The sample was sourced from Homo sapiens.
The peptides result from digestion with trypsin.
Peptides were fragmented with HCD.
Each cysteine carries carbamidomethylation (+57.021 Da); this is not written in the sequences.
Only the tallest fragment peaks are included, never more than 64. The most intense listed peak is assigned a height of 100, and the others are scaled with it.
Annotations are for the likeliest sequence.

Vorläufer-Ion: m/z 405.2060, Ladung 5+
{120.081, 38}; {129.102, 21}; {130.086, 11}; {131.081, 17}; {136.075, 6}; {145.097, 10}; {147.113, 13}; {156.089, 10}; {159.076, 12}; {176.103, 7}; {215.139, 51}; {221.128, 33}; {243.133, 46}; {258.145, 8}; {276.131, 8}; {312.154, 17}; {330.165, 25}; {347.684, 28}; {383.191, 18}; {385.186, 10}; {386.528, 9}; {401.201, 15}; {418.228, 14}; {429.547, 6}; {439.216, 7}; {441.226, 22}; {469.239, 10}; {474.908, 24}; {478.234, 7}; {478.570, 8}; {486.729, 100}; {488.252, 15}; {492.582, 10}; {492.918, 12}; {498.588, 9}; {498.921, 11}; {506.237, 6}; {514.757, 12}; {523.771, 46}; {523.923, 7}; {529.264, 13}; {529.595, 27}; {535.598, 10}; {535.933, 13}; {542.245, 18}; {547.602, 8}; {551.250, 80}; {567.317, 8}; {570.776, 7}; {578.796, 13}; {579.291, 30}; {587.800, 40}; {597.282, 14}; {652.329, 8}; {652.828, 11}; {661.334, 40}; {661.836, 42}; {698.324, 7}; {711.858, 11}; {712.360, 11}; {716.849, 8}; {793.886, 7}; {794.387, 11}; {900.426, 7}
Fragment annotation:
Imm-F: 120.081
y1-H2O: 129.102
y1-NH3: 130.086
internal SA-CO: 131.081
Imm-Y: 136.075
y1: 147.113
internal SA: 159.076
a2: 215.139
b2: 243.133
y2-H2O: 258.145
internal FQ: 276.131
b3-H2O: 312.154
b3: 330.165
b4-H2O: 383.191
b4: 401.201
y3: 439.216
y10^3: 441.226
y11^3: 474.908
y7^2: 488.252
y12^3: 498.588
y12^3 iso1: 498.921
y8^2: 523.771
b5: 529.264
y4: 567.317
y9-H2O^2: 578.796
y9-NH3^2: 579.291
y9^2: 587.800
y10-H2O^2: 652.329
y10-H2O^2 iso1: 652.828
y10^2: 661.334
b12-H2O^2: 661.836
y11^2: 711.858
y11^2 iso1: 712.360
Best candidate: LESAQATFQAHRDKYEK (confidence 0.99)
Modifications: none; Cleavages seen: 12 of 16; Taxon: Homo sapiens; Measured neutral mass: 2020.994 Da; Stretches of unproven order: L1-E2, H11-D13, Y15-E16